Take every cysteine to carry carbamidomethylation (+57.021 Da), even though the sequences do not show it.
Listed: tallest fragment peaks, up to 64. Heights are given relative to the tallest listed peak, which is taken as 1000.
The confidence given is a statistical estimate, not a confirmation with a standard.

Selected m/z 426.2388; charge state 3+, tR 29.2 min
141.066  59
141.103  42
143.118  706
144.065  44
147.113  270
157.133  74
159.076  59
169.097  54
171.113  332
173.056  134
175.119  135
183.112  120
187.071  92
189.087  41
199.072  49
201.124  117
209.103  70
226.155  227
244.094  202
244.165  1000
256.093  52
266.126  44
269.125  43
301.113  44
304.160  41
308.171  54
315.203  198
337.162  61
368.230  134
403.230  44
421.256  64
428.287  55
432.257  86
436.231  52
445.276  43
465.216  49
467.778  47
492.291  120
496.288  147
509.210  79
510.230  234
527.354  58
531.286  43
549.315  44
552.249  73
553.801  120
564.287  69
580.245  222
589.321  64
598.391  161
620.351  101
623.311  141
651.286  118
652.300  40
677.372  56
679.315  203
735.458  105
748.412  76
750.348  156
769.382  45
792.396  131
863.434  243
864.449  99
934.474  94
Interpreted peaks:
| m/z | ion |
|---|---|
| 244.165 | y2 |
| 143.118 | a2 |
| 171.113 | b2 |
| 147.113 | y1 |
| 226.155 | y2-H2O |
| 679.315 | b8 |
| 244.094 | internal-ADG |
| 315.203 | y3 |
| 598.391 | y6 |
| 750.348 | b9 |
| 496.288 | y11^2+ |
| 368.230 | y7^2+ |
| 173.056 | internal-DG |
| 553.801 | y12^2+ |
| 735.458 | y7 |
| 187.071 | internal-AD |
| 432.257 | y9^2+ |
| 209.103 | internal-AH |
| 421.256 | internal-HAVI |
| 589.321 | y13^2+ |
| 337.162 | internal-AGAH |
| 159.076 | internal-AD-CO |
| 527.354 | y5 |
| 428.287 | y4 |
| 169.097 | internal-AP |
| 308.171 | internal-HAV |
| 467.778 | y10^2+ |
| 301.113 | internal-DGAG |
| 266.126 | internal-GAH |
| 141.103 | internal-AP-CO |
Call: VADGAGAHAVIAPK
Probability: 0.99
Formula: C56H93N17O17
Calculated mass: 1275.6935 Da
Backbone bonds with an ion: 12 of 13
Protein's organism: Cupriavidus metallidurans
Observed mass: 1275.695 Da
Residues whose order the peaks leave open: G6-A7

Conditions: Source species: Cupriavidus metallidurans CH34. Conditions of this sample: medium: Tris-buffered mineral salt medium with sodium gluconate. Enzyme used for proteolysis: trypsin. Run on Orbitrap Exploris 480, fragmented with HCD.